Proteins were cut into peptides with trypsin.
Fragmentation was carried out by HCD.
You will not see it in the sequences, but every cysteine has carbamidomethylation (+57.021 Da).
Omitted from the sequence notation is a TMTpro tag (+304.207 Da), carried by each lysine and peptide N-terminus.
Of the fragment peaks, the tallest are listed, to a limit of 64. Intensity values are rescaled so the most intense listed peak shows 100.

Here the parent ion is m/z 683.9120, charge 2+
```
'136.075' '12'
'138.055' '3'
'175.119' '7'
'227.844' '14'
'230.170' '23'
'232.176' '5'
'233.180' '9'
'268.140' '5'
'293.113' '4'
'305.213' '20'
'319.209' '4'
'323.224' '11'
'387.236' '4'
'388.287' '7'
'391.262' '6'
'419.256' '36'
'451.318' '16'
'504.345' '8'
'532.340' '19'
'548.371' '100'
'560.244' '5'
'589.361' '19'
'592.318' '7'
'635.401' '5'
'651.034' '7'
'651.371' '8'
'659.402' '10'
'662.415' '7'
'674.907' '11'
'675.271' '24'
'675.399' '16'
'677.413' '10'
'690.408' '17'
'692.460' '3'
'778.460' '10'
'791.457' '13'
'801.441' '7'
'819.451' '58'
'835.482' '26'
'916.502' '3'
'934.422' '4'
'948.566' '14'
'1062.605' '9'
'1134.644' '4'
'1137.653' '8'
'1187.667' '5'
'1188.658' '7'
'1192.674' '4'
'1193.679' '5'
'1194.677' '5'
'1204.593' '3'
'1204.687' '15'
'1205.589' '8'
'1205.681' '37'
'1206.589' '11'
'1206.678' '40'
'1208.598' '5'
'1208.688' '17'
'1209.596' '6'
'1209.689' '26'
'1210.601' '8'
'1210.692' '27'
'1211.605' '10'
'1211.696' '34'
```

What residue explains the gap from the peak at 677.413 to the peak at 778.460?
Measured gap 101.047 versus residue mass 101.048: a match to threonine (T).

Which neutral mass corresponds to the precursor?
1365.809 Da, the result of (m/z minus 1.00728) times 2.

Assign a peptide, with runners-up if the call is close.
1. NLGTEPK (prob. 0.99)

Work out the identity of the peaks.
548.371	y2
819.451	b5
419.256	b1
835.482	y5
305.213	cleaved tag
589.361	b3
532.340	b2
690.408	b4
675.399	precursor-NH3^2+
451.318	y1
948.566	y6
791.457	a5
674.907	precursor-H2O^2+
778.460	y4
659.402	y3-H2O
677.413	y3
504.345	a2
662.415	a4
801.441	b5-H2O
391.262	a1
916.502	b6

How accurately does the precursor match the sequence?
Expected m/z 683.9129; deviation -1.4 ppm.

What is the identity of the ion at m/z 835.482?
m/z 835.482, ion y5, the last 5 residues (GTEPK), charge 1+.